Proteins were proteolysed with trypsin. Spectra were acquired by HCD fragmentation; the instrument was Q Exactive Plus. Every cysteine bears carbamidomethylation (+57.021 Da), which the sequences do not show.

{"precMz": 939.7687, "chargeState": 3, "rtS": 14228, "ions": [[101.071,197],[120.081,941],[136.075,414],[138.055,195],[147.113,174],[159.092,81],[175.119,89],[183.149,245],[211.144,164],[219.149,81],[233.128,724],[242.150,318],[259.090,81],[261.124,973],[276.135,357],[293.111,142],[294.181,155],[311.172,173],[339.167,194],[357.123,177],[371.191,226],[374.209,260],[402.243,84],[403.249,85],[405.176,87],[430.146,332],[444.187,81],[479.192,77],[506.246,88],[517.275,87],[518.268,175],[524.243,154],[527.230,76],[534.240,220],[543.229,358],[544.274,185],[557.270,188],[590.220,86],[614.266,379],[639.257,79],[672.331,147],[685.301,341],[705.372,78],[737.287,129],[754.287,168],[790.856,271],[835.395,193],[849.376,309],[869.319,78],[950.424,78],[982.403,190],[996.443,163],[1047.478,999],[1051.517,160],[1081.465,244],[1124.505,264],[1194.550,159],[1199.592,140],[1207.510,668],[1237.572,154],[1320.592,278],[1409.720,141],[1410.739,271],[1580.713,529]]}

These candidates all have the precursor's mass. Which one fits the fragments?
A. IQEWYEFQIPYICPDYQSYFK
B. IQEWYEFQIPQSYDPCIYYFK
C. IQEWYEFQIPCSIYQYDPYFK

The peptide is IQEWYEFQIPYICPDYQSYFK (A). Looking at matched b and y ions, we get 18 for A, 11 for B and 11 for C.

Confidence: very strong, 99%
Peak annotations:
* 1047.478 = y8+
* 261.124 = internal-PY
* 120.081 = imm(F)
* 233.128 = internal-PY-CO
* 1207.510 = y9+
* 1580.713 = y12+
* 136.075 = imm(Y)
* 276.135 = internal-FQ
* 242.150 = b2+
* 849.376 = b6+
* 1320.592 = y10+
* 790.856 = y12++
* 1124.505 = b8+
* 374.209 = internal-IPY
* 183.149 = internal-IP-CO
* 371.191 = b3+
* 534.240 = internal-PYIC
* 101.071 = imm(Q)
* 835.395 = y6+
* 557.270 = b4+
* 544.274 = y4+
* 147.113 = y1+
* 211.144 = internal-IP
* 996.443 = b7+
* 294.181 = y2+
* 524.243 = y8++
* 672.331 = y5+
* 293.111 = internal-YE
* 405.176 = internal-EFQ
* 444.187 = internal-QEW
* 159.092 = imm(W)
* 950.424 = y7+
* 479.192 = internal-EWY